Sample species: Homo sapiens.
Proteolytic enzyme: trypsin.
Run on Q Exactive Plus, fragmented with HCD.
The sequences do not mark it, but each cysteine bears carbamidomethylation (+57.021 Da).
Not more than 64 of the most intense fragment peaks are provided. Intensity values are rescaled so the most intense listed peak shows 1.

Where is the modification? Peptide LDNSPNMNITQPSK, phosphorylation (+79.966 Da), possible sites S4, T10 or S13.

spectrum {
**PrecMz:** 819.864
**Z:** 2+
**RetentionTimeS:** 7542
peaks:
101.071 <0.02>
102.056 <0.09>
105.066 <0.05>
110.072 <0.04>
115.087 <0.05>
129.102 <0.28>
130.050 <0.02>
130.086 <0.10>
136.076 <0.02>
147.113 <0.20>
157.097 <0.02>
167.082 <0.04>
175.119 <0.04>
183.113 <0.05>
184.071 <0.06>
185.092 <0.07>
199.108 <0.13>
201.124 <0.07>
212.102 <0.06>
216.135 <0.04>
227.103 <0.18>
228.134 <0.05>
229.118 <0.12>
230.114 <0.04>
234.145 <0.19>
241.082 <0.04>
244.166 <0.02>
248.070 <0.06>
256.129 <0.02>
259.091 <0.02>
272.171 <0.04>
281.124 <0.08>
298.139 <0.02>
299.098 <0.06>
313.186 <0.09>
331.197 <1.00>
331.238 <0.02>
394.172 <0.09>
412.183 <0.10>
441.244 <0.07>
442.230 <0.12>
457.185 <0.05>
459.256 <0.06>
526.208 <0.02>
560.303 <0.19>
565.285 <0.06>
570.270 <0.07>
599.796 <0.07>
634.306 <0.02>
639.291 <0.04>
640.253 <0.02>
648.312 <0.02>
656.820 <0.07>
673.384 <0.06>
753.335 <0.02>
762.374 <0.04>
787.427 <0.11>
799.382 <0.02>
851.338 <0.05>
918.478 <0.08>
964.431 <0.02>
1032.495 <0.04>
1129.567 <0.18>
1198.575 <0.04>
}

Checked against y5 at 560.303, y7 at 787.427 and y10 at 1129.567: S4 fits, no fit for T10. Supporting ion data: y2 at 234.145, y3 at 331.197 and y5 at 560.303. Fit: S4, not S13. S4 is the modified position, so the peptide reads LDNS[Phospho]PNMNITQPSK.

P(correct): 99%
Peak identities: 101.071 [Q immonium] | 129.102 [y1-H2O] | 130.086 [y1-NH3] | 147.113 [y1] | 157.097 [int. PS-CO] | 167.082 [int. PS-H2O] | 185.092 [int. PS] | 201.124 [a2] | 212.102 [int. PN] | 216.135 [y2-H2O] | 228.134 [int. NI] | 229.118 [b2] | 230.114 [int. TQ] | 234.145 [y2] | 313.186 [y3-H2O] | 331.197 [y3] | 412.183 [b4-H3PO4] | 441.244 [y4-H2O] | 442.230 [y4-NH3] | 457.185 [int. PNMN] | 459.256 [y4] | 560.303 [y5] | 565.285 [y10^2+] | 570.270 [int. PNMNI] | 599.796 [y11-H3PO4^2+] | 656.820 [y12-H3PO4^2+] | 673.384 [y6] | 787.427 [y7] | 918.478 [y8] | 1129.567 [y10]